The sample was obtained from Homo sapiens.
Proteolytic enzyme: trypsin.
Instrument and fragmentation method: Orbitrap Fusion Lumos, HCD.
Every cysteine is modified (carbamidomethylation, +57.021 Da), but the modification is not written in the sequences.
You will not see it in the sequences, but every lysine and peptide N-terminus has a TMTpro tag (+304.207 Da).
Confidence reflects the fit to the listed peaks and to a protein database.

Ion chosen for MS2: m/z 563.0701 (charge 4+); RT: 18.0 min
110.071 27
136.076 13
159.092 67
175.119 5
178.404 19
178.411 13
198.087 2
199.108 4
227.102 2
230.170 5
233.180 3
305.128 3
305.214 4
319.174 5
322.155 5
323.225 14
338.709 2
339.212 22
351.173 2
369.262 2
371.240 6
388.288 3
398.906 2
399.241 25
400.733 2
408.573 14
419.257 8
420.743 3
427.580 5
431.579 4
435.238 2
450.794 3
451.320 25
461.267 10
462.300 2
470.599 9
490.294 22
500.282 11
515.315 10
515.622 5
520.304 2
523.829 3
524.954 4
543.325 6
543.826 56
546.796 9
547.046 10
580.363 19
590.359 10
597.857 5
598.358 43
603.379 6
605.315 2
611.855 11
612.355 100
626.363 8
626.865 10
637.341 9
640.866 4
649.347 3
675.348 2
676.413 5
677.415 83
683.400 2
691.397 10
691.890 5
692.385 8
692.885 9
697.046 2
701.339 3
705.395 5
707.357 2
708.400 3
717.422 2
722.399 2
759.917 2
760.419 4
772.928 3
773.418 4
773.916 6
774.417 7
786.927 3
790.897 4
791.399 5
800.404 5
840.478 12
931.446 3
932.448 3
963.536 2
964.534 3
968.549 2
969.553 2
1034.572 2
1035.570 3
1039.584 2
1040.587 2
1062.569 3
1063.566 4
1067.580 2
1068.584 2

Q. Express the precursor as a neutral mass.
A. Result 2248.251 Da; calc: (m/z − 1.00728) × 4.

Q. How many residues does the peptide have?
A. 10 amino acid residues.

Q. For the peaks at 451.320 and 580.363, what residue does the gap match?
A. gap=129.043; residue=glutamate (E); residue mass=129.043

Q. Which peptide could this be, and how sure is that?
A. KYEGHWYPEK - 99%

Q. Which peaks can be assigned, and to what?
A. 451.320 is y1, 580.363 is y2, 677.415 is y3, 339.212 is y3^2, 840.478 is y4, 420.743 is y4^2, 675.348 is y8^2, 369.262 is b1^2, 450.794 is b2^2, 515.315 is b3^2, 543.826 is b4^2, 612.355 is b5^2, 408.573 is b5^3, 705.395 is b6^2, 470.599 is b6^3, 786.927 is b7^2, 524.954 is b7^3, 199.108 is int. PE-CO, 227.102 is int. PE, 110.071 is immonium H, 136.076 is immonium Y, 159.092 is immonium W, 305.214 is whole tag

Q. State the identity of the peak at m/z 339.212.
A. The peak at m/z 339.212 comes from y3^2, that is, the last 3 residues (PEK), charge 2+.

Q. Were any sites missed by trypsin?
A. 1, on the C-terminal side of K1.

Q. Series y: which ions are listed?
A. y1, y2, y3, y4 and y8.